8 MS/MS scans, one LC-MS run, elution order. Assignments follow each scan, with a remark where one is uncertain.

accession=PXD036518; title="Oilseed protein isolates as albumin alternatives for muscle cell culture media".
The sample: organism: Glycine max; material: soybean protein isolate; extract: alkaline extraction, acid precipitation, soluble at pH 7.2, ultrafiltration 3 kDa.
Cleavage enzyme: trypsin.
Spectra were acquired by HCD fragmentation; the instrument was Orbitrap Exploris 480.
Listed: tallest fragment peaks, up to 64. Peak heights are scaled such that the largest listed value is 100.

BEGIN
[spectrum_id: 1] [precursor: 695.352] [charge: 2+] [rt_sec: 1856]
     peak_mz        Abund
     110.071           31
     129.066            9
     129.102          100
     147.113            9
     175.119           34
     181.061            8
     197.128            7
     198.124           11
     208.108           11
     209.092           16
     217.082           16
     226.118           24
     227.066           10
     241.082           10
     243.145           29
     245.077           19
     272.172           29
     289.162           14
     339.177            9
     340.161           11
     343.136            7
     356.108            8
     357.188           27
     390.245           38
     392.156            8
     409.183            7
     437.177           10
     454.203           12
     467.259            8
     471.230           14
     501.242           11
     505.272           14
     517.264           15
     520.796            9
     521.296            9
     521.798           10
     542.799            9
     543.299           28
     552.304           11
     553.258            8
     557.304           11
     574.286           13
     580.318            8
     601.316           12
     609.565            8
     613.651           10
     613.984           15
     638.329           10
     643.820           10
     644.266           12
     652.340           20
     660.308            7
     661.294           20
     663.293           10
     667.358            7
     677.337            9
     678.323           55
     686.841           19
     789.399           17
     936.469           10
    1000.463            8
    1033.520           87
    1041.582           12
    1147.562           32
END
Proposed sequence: NKNPFHFN[Deamidated]SKR
Assignment confidence: 99%
Backbone bonds with an ion: 9 of 10 | Residues whose order the peaks leave open: S9-K10
Assigned peaks:
1033.520 y8
390.245 y3
175.119 y1
1147.562 y9
110.071 Imm-H
243.145 b2
357.188 b3
226.118 b2-NH3
652.340 y5
686.841 p-NH3(2+)
789.399 y6
517.264 y8(2+)
505.272 y4
574.286 y9(2+)
340.161 b3-NH3
638.329 y10(2+)
936.469 y7
339.177 b3-H2O
1000.463 b8

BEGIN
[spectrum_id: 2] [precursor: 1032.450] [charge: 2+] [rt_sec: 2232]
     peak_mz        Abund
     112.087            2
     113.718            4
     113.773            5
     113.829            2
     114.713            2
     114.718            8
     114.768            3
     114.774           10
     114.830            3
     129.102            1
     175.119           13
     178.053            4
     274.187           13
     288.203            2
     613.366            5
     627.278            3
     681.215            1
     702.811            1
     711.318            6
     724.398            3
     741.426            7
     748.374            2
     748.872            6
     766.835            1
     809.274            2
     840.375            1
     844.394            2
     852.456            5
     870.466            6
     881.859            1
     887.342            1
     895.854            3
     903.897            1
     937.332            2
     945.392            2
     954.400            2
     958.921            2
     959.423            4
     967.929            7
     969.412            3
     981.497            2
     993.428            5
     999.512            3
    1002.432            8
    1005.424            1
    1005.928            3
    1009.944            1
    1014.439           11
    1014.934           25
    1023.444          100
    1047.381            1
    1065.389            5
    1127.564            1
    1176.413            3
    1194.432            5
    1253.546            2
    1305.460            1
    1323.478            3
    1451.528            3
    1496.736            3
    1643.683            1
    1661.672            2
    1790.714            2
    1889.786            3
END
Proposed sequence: no confident match

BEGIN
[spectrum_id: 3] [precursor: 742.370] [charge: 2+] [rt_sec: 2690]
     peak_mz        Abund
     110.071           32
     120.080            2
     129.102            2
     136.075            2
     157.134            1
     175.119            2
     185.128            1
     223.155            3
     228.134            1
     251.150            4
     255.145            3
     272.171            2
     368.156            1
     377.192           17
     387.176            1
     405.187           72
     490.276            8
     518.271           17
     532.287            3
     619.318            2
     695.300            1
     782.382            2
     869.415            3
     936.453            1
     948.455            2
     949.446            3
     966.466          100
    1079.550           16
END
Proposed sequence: N[Ammonia-loss]GLHLPSYSPYPR
Assignment confidence: 70%
Assigned peaks:
966.466 y8
405.187 b4
110.071 Imm-H
377.192 a4
518.271 b5
1079.550 y9
490.276 a5
251.150 internal LH
869.415 y7
255.145 y2-NH3
949.446 y8-NH3
223.155 internal LH-CO
532.287 y4
136.075 Imm-Y
948.455 y8-H2O
272.171 y2
175.119 y1
619.318 y5
782.382 y6
387.176 b4-H2O
695.300 internal PSYSPY

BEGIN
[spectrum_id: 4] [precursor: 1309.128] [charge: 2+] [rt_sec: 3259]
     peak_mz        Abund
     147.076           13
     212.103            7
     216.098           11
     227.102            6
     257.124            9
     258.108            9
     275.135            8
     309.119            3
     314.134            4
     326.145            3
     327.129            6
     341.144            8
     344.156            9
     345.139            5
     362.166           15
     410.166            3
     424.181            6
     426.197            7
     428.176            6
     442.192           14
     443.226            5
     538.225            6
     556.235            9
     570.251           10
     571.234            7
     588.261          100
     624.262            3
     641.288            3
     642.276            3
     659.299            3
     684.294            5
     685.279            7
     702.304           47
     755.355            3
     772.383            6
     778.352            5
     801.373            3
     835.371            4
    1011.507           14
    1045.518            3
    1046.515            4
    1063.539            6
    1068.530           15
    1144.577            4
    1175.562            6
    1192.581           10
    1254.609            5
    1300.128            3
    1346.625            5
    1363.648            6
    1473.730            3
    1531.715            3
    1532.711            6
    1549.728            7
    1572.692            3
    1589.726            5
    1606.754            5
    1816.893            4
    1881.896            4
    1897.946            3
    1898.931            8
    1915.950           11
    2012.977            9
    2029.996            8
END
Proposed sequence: QSQVSELKYEGNWGPLVNPESQQ
Assignment confidence: 99%
Backbone bonds with an ion: 16 of 22 | Organism: Glycine max | Residues whose order the peaks leave open: Q1-S2, S5-E6, K8-Y9, G11-N12, P15-L16, P19-E20
Assigned peaks:
588.261 y5
702.304 y6
362.166 y3
1068.530 y10
1011.507 y9
442.192 internal PESQ
147.076 y1
216.098 b2
1915.950 b17
1192.581 b10
570.251 y5-H2O
2012.977 b18-NH3
344.156 b3
258.108 y2-NH3
257.124 y2-H2O
2029.996 b18
1898.931 b17-NH3
341.144 internal NPE
275.135 y2
685.279 y6-NH3
212.103 internal NP
571.234 y5-NH3
1549.728 b13
426.197 b4-NH3
227.102 internal PE
428.176 internal NPES
1363.648 b12
327.129 b3-NH3
1175.562 b10-NH3
1532.711 b13-NH3
1063.539 b9
772.383 b7
1254.609 y11
443.226 b4
1606.754 b14
1346.625 b12-NH3
1589.726 b14-NH3
684.294 y6-H2O
345.139 y3-NH3
1046.515 b9-NH3
314.134 internal PES
1816.893 b16
641.288 b6-H2O
1897.946 b17-H2O
326.145 b3-H2O
659.299 b6
755.355 b7-NH3
1531.715 b13-H2O
642.276 b6-NH3
801.373 y7
1300.128 p-H2O(2+)

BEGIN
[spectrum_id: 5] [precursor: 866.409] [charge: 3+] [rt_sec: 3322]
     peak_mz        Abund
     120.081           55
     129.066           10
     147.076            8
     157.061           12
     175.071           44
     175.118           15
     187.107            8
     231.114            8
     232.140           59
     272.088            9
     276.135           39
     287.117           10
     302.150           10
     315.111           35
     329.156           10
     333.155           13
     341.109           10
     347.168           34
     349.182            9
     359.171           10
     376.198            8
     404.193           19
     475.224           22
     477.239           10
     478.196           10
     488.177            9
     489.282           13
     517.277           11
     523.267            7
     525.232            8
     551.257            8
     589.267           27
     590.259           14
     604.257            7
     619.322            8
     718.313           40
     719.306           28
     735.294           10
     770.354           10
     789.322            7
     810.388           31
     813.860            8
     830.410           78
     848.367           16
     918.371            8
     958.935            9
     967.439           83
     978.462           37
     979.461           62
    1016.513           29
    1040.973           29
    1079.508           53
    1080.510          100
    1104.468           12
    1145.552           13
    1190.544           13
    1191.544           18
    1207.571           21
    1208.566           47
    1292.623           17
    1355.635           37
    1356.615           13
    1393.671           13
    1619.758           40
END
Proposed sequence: GAIGFAFPGC[Carbamidomethyl]PETFEK[Carboxymethyl]PQQQSSR
Assignment confidence: 75%
Assigned peaks:
967.439 y16(2+)
830.410 y7
120.081 Imm-F
1619.758 y13
276.135 internal GFA
315.111 internal PGC[Carbamidomethyl]
810.388 y13(2+)
1040.973 y17(2+)
1016.513 y8
1292.623 y10
175.118 y1
1145.552 y9
489.282 a6
1393.671 y11
517.277 b6
302.150 internal FPG
477.239 y4
129.066 b2
488.177 internal C[Carbamidomethyl]PET
349.182 y3
958.935 y16-NH3(2+)
604.257 internal PETFE

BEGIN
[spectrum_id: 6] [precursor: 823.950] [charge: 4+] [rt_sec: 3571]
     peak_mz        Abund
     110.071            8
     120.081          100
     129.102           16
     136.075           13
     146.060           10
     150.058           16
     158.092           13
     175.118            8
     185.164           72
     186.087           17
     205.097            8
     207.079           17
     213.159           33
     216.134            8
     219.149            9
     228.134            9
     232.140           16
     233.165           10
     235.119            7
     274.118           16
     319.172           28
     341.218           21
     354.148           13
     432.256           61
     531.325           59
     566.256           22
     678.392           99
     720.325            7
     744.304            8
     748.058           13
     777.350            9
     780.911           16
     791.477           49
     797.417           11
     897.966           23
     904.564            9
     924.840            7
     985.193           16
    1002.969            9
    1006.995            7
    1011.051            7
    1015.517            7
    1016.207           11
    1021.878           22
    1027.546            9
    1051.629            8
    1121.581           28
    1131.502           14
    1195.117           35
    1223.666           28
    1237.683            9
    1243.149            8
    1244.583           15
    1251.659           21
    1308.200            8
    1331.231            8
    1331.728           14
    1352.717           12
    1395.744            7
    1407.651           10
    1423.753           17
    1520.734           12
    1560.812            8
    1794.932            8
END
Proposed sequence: none found

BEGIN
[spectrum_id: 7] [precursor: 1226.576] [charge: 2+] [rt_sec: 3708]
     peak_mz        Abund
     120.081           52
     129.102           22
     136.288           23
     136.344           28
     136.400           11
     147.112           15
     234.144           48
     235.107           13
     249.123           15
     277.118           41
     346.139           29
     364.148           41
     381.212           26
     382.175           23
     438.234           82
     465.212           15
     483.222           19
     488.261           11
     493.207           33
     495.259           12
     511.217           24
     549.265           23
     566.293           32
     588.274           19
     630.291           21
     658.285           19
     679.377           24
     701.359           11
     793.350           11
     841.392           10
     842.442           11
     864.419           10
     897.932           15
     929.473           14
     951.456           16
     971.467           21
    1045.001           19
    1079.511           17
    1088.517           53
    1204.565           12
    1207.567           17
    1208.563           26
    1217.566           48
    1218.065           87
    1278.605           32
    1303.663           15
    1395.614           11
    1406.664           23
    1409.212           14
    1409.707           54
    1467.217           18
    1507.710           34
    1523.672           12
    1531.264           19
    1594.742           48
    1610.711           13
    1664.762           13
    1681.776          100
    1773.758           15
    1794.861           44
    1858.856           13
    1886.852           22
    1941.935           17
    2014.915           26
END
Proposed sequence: not identified

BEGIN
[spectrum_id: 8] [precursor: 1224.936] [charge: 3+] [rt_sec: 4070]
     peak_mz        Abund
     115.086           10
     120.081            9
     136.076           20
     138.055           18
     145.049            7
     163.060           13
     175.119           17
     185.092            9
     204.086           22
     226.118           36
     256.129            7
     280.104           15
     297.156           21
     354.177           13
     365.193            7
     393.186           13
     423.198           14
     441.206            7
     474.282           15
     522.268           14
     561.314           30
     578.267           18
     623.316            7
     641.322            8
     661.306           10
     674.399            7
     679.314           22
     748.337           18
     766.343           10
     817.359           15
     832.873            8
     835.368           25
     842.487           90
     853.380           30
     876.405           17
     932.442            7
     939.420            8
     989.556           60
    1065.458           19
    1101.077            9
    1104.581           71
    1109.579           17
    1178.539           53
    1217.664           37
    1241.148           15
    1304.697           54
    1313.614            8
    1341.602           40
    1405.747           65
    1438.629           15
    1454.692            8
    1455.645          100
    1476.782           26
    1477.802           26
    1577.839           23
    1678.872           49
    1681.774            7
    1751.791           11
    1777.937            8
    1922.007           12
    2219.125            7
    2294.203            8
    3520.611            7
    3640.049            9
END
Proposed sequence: [Formyl]-HNIGQTSSPDIYNPQAGSVTTATSLDFPALSWLR
Assignment confidence: 30%
Assigned peaks:
1455.645 b13
842.487 y7
1104.581 y9
1405.747 y12
989.556 y8
1304.697 y11
1178.539 b11
1678.872 y15
1341.602 b12
1217.664 y10
226.118 internal PQ
853.380 b8
561.314 y4
1476.782 y13
835.368 b8-H2O
1577.839 y14
679.314 b6
297.156 internal PQA
136.076 Imm-Y
1065.458 b10
578.267 b5
748.337 b7-H2O
876.405 b16(2+)
175.119 y1
1109.579 y21(2+)
474.282 y3
1438.629 b13-NH3
280.104 b2
393.186 b3
354.177 internal PQAG
1922.007 y18
1751.791 b16
766.343 b7
661.306 b6-H2O
120.081 Imm-F
185.092 internal SP
1313.614 a12
1777.937 y16
939.420 b18-H2O(2+)
441.206 internal PQAGS
365.193 a3
674.399 y5